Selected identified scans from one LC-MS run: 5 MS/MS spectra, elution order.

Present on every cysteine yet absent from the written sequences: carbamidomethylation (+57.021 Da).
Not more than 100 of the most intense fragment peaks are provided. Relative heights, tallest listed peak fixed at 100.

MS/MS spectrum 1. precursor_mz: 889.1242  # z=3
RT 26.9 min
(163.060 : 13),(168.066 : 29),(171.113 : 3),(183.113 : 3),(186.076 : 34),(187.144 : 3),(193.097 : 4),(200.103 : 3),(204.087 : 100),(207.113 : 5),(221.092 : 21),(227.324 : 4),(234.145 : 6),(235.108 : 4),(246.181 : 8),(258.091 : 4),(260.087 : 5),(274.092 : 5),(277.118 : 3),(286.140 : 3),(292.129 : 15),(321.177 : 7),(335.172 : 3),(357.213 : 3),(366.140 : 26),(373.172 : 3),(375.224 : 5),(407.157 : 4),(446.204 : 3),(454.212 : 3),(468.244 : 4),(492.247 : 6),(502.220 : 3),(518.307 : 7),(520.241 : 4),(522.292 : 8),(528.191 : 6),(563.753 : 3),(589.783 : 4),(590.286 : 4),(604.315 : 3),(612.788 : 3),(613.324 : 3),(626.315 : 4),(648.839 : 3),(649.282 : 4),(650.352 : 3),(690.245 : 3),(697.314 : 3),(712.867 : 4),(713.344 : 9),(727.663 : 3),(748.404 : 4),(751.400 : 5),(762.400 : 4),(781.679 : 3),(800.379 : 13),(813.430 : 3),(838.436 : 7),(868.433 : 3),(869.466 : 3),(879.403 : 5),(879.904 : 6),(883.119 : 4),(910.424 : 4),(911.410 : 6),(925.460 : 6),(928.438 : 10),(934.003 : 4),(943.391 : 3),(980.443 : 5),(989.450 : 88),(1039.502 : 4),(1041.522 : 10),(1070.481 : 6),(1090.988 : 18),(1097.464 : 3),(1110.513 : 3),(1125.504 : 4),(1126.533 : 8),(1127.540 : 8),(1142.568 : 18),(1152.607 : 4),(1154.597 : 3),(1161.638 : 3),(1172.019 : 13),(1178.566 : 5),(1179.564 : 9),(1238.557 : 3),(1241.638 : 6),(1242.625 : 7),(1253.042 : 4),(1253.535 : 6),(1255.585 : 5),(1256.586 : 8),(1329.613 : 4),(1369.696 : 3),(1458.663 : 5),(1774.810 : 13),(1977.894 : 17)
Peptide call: YGAATFTRTGKAAQVTIQSSGTFSSK
Posterior probability: 0.99
Next best: nothing close
Matched intensity: 22%
Ions assigned: y2 = 234.145, y3 = 321.177, y4 = 468.244, y6 = 626.315, y7 = 713.344, y8 = 800.379, y9 = 928.438, y10 = 1041.522, y11 = 1142.568, y12 = 1241.638, y13 = 1369.696, b2 = 221.092, b3 = 292.129, b8 = 868.433, b11 = 1154.597, b12²⁺ = 613.324, b13²⁺ = 648.839, b14²⁺ = 712.867, b15²⁺ = 762.400, b17²⁺ = 869.466, y9-H2O = 910.424, y9-NH3 = 911.410, b5-H2O = 446.204, b12-H2O²⁺ = 604.315, a2 = 193.097, p-H2O³⁺ = 883.119, int. GAA = 200.103

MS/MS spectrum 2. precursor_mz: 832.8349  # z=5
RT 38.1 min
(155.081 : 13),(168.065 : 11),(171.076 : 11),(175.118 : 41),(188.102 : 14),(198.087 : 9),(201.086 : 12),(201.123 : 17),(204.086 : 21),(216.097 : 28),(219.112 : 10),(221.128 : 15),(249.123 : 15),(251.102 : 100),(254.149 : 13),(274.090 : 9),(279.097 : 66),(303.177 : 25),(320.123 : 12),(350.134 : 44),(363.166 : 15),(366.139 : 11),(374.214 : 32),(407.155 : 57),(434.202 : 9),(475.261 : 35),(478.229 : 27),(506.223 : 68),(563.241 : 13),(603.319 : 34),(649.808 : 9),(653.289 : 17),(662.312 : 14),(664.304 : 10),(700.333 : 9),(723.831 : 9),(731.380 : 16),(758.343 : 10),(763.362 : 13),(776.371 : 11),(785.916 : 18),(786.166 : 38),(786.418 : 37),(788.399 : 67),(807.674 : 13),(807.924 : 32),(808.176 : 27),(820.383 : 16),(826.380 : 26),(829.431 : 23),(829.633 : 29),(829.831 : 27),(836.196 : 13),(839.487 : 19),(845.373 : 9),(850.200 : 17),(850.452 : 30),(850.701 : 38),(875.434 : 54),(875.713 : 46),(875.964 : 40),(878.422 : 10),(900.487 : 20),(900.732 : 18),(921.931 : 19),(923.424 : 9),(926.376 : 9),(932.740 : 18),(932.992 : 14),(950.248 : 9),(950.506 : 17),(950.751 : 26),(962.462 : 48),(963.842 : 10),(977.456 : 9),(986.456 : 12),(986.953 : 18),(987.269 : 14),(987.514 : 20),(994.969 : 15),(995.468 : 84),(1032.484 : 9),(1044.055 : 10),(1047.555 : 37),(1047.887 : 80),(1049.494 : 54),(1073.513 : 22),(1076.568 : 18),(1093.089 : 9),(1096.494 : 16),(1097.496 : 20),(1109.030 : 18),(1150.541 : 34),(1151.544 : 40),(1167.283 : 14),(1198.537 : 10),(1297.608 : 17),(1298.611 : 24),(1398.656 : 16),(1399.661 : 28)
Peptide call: NTFAEVTGLSPGVTYYFKVFAVSHGRESKPLTAQQTTK
Posterior probability: 0.90
Next best: nothing close
Matched intensity: 16%
Ions assigned: y20²⁺ = 1093.089, y28³⁺ = 1047.555, y29³⁺ = 1076.568, b2 = 216.097, b3 = 363.166, b4 = 434.202, b5 = 563.241, b6 = 662.312, b7 = 763.362, b8 = 820.383, y16-H2O²⁺ = 875.964, b2-H2O = 198.087, a2 = 188.102, p-NH3⁵⁺ = 829.431, p-NH3⁵⁺ iso1 = 829.633, p-NH3⁵⁺ iso2 = 829.831, y28³⁺ iso1 = 1047.887
Probable second peptide in the scan: DYAGVFSDAGLTFTSSSGQQTAQR [z=3] - y1 = 175.118, b2 = 279.097, y2 = 303.177, b3 = 350.134, y3 = 374.214, b4 = 407.155, y4 = 475.261, b5 = 506.223, y5 = 603.319, b6 = 653.289, y6 = 731.380, y7 = 788.399, y8 = 875.434, y9 = 962.462, y10 = 1049.494, b11 = 1096.494, y11 = 1150.541, y12 = 1297.608, y13 = 1398.656

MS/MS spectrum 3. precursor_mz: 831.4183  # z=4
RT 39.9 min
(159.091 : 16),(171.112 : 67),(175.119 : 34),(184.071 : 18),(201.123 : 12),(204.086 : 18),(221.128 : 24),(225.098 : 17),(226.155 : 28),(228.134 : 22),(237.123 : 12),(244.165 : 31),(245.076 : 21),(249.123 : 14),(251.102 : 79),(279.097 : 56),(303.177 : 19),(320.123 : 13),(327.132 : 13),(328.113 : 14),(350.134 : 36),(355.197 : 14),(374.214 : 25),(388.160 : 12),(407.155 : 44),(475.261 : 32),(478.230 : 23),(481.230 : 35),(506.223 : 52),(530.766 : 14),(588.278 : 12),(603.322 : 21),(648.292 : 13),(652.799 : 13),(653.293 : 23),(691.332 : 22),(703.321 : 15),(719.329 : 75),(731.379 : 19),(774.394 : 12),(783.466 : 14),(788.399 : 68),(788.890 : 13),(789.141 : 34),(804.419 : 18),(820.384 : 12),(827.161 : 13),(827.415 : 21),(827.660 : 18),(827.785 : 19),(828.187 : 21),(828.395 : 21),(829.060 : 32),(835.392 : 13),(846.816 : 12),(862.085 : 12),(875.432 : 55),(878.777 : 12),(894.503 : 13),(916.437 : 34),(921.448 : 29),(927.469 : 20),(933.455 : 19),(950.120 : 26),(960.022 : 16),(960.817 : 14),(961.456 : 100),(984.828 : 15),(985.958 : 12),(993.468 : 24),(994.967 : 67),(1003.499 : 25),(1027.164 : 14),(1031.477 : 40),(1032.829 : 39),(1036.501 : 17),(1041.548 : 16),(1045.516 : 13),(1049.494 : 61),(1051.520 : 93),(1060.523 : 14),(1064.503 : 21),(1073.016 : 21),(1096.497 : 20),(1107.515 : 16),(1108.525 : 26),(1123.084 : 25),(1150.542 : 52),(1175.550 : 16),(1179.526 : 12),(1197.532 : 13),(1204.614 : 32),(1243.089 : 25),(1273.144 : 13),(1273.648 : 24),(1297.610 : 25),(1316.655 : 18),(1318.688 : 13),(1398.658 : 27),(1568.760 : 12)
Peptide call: AVGSGATFSHYYYMILSRGQIVFMNREPK
Posterior probability: 0.99
Next best: nothing close
Matched intensity: 25%
Ions assigned: y2 = 244.165, y6 = 774.394, y7 = 921.448, y11 = 1318.688, y15²⁺ = 894.503, y16²⁺ = 960.022, y17²⁺ = 1041.548, y18²⁺ = 1123.084, y19²⁺ = 1204.614, y20²⁺ = 1273.144, y21²⁺ = 1316.655, y23³⁺ = 960.817, y25³⁺ = 1003.499, y27³⁺ = 1051.520, y27⁴⁺ = 788.890, b2 = 171.112, b3 = 228.134, b8 = 691.332, b27³⁺ = 1027.164, y2-H2O = 226.155, y3-H2O = 355.197, p-NH3⁴⁺ = 827.161, int. SHY = 388.160, y27⁴⁺ iso1 = 789.141, p-NH3⁴⁺ iso1 = 827.415, p-NH3⁴⁺ iso2 = 827.660, y20²⁺ iso1 = 1273.648
Probable second peptide in the scan: DYAGVFSDAGLTFTSSSGQQTAQR [z=3] - y1 = 175.119, b2 = 279.097, y2 = 303.177, b3 = 350.134, y3 = 374.214, b4 = 407.155, y4 = 475.261, b5 = 506.223, y5 = 603.322, b6 = 653.293, y6 = 731.379, y7 = 788.399, y8 = 875.432, y10 = 1049.494, b11 = 1096.497, y11 = 1150.542, b12 = 1197.532, y12 = 1297.610, y13 = 1398.658, y15 = 1568.760

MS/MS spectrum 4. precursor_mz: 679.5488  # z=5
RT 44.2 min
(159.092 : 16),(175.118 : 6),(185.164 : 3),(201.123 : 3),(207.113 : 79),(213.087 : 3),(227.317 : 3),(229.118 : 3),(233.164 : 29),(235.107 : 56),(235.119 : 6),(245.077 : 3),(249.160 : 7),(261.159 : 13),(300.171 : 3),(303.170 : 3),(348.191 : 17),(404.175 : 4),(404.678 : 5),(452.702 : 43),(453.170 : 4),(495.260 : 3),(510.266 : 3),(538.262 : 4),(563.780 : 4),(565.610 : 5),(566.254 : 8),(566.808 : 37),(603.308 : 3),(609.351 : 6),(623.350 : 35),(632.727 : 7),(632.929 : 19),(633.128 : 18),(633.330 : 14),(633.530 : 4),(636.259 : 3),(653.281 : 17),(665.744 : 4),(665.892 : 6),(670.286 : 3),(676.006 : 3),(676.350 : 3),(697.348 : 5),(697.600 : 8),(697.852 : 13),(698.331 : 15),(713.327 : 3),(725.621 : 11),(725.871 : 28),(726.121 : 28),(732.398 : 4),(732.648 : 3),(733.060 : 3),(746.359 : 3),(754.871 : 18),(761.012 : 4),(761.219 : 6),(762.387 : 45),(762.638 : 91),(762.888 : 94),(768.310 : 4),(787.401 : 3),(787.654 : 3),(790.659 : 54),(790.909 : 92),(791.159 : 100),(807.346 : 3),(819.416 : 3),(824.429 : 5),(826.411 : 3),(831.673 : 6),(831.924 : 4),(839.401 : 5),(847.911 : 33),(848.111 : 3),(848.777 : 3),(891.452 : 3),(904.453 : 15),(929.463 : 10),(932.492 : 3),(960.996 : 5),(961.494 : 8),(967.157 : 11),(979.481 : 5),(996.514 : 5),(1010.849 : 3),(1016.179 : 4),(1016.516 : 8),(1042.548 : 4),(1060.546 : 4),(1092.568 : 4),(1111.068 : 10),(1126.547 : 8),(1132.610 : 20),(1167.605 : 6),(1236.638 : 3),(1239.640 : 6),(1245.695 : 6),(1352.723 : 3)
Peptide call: AYIFIDEAHITQALIWLSQRQKDNGCFR
Posterior probability: 0.99
Next best: nothing close
Matched intensity: 32%
Ions assigned: y1 = 175.118, y5 = 653.281, y6 = 768.310, y11²⁺ = 698.331, y12²⁺ = 754.871, y13²⁺ = 847.911, y13³⁺ = 565.610, y14²⁺ = 904.453, y14³⁺ = 603.308, y15²⁺ = 960.996, y16²⁺ = 996.514, y17²⁺ = 1060.546, y18²⁺ = 1111.068, y19²⁺ = 1167.605, y20³⁺ = 824.429, y21³⁺ = 848.111, y23³⁺ = 929.463, y24³⁺ = 967.157, y25³⁺ = 1016.179, y26⁵⁺ = 632.727, b2 = 235.107, b3 = 348.191, b4 = 495.260, y5-NH3 = 636.259, y12-NH3²⁺ = 746.359, y13-NH3²⁺ = 839.401, a2 = 207.113, int. DEAH = 453.170, immonium W = 159.092, y26⁵⁺ iso1 = 632.929, y26⁵⁺ iso2 = 633.128, y26⁵⁺ iso3 = 633.330, y15²⁺ iso1 = 961.494, y25³⁺ iso1 = 1016.516

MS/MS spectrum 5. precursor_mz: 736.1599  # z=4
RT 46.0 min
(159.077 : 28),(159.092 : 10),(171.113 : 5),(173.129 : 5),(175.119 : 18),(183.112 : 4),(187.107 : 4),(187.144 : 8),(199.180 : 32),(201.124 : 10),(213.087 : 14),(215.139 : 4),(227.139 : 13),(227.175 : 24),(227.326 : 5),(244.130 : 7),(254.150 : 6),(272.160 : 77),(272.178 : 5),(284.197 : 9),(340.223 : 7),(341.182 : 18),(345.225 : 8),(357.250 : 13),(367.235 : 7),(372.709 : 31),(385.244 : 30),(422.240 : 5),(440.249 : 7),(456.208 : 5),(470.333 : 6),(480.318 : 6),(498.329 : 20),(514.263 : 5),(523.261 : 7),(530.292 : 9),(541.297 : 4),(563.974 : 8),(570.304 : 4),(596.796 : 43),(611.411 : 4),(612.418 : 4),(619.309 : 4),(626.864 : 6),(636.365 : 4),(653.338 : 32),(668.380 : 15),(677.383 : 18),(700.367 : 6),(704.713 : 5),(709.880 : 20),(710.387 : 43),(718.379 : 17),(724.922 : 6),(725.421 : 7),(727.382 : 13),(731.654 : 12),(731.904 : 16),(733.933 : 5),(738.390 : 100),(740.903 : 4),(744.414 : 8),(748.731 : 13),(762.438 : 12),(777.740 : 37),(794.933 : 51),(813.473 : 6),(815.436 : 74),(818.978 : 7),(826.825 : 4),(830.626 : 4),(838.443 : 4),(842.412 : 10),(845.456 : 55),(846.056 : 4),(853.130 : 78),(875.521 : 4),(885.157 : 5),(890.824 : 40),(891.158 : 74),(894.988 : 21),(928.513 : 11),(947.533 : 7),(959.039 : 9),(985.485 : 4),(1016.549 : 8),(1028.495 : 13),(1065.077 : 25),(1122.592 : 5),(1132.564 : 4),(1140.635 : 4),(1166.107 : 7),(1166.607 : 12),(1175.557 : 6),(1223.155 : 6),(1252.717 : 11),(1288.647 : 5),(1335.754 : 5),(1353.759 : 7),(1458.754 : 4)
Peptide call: TGLLLLSDPDKVTIGLLFWDGRGEGLR
Posterior probability: 0.99
Next best: nothing close
Matched intensity: 91%
Ions assigned: y1 = 175.119, y3 = 345.225, y7 = 744.414, y7²⁺ = 372.709, y9²⁺ = 523.261, y10²⁺ = 596.796, y11²⁺ = 653.338, y12²⁺ = 709.880, y13²⁺ = 738.390, y14²⁺ = 794.933, y14³⁺ = 530.292, y15²⁺ = 845.456, y15³⁺ = 563.974, y16²⁺ = 894.988, y17²⁺ = 959.039, y18²⁺ = 1016.549, y19²⁺ = 1065.077, y19³⁺ = 710.387, y20²⁺ = 1122.592, y20³⁺ = 748.731, y21²⁺ = 1166.107, y21³⁺ = 777.740, y22³⁺ = 815.436, y23³⁺ = 853.130, y24³⁺ = 890.824, y25³⁺ = 928.513, y26³⁺ = 947.533, b2 = 159.077, b3 = 272.160, b4 = 385.244, b5 = 498.329, b6 = 611.411, b8 = 813.473, b12 = 1252.717, b12²⁺ = 626.864, b13 = 1353.759, b13²⁺ = 677.383, b14²⁺ = 733.933, b15²⁺ = 762.438, b16²⁺ = 818.978, b17²⁺ = 875.521, y5-NH3 = 514.263, y7-NH3 = 727.382, y8-NH3 = 842.412, y9-NH3 = 1028.495, y10-NH3 = 1175.557, y11-NH3 = 1288.647, y13-NH3 = 1458.754, b3-H2O = 254.150, b4-H2O = 367.235, b5-H2O = 480.318, b13-H2O²⁺ = 668.380, b14-H2O²⁺ = 724.922, a4 = 357.250, a5 = 470.333, p-H2O⁴⁺ = 731.654, p-NH3⁴⁺ = 731.904, int. GL = 171.113, int. LS-CO = 173.129, int. LS-H2O = 183.112, int. TI-CO = 187.144, int. LL-CO = 199.180, int. LS = 201.124, int. DP = 213.087, int. TI = 215.139, int. LL = 227.175, int. DK = 244.130, int. GLL = 284.197, int. PDK = 341.182, int. PDKV = 440.249, int. DPDK = 456.208, int. PDKVT = 541.297, immonium W = 159.092, b14-H2O²⁺ iso1 = 725.421, y24³⁺ iso1 = 891.158, y21²⁺ iso1 = 1166.607

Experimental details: Conditions of this sample: material: plasma. Digested with trypsin. Fragmentation type: HCD.